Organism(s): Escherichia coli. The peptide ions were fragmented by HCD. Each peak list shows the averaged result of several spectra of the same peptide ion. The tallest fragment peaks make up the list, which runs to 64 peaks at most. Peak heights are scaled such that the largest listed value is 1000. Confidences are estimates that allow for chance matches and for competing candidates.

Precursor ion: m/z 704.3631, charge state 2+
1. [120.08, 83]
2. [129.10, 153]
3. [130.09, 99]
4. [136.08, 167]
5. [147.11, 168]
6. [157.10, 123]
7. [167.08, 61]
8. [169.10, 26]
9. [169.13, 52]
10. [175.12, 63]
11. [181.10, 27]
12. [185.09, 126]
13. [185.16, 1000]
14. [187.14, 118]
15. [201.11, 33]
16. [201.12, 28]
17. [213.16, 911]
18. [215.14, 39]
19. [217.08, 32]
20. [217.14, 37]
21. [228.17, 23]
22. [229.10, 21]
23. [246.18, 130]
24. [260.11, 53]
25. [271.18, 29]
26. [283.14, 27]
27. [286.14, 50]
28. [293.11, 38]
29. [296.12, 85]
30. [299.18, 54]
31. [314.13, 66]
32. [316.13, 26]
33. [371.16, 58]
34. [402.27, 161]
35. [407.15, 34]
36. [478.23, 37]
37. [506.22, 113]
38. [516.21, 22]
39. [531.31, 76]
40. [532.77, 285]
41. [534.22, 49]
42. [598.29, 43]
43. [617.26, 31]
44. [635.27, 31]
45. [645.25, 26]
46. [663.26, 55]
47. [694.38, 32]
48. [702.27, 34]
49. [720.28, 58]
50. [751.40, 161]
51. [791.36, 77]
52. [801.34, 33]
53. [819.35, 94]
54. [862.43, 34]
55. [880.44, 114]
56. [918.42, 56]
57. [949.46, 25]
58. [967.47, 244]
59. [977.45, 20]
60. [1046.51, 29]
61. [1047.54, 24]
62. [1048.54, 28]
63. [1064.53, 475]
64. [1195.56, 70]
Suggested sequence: VLMPSEGYEGVVK (confidence 0.99)
PTMs: none
Formula: C63H102N14O20S
Bonds covered: 10 of 12
Protein match: L(+)-tartrate dehydratase subunit alpha (ttdA, P05847)
Residues: 164-176
Marked peaks:
y1-H2O	129.10
y1-NH3	130.09
Imm-Y	136.08
y1	147.11
internal GV	157.10
internal PS-H2O	167.08
internal PS	185.09
a2	185.16
internal MP-CO	201.11
b2	213.16
internal SE	217.08
y2-H2O	228.17
internal MP	229.10
y2	246.18
internal EGV	286.14
internal YE	293.11
internal PSE-H2O	296.12
internal PSE	314.13
internal MPS	316.13
internal PSEG	371.16
y4	402.27
internal GYEG	407.15
y5	531.31
y10++	532.77
internal PSEGY	534.22
y11++	598.29
internal PSEGYE	663.26
y6	694.38
y7	751.40
y8-H2O	862.43
y8	880.44
y9-H2O	949.46
y9	967.47
y10-H2O	1046.51
y10	1064.53
y11	1195.56